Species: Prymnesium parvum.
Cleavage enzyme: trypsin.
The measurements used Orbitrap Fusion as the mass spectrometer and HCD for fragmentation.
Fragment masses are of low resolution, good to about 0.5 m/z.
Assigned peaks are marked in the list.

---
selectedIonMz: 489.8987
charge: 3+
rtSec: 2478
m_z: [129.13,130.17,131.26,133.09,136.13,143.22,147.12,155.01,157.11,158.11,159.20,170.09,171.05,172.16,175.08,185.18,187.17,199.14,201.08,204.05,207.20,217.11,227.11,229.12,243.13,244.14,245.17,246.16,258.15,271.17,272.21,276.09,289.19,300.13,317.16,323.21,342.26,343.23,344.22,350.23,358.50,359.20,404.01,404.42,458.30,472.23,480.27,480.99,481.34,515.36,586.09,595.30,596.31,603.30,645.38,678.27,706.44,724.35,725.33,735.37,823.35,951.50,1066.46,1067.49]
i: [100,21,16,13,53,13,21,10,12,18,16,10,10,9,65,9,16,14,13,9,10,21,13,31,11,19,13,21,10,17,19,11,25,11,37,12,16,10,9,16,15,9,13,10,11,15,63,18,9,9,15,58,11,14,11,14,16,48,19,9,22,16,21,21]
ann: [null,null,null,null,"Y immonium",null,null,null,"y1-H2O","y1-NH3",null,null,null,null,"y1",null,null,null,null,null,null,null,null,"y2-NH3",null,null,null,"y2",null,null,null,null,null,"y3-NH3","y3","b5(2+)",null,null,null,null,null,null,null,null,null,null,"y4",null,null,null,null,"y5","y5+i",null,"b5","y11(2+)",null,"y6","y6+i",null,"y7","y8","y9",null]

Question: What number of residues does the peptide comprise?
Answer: It has 12 residues.

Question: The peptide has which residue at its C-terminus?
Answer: The residue is arginine (R).

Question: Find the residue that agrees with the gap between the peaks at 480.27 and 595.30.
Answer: The separation is 115.03, consistent with aspartate (D) at residue mass 115.03.

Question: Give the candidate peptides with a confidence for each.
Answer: IC[Carbamidomethyl]KDQVEDYAAR
Confidence: 0.99

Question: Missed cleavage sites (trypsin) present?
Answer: 1, on the C-terminal side of K3.

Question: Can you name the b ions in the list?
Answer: b5.

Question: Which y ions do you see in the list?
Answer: y1, y2, y3, y4, y5, y6, y7, y8, y9 and y11.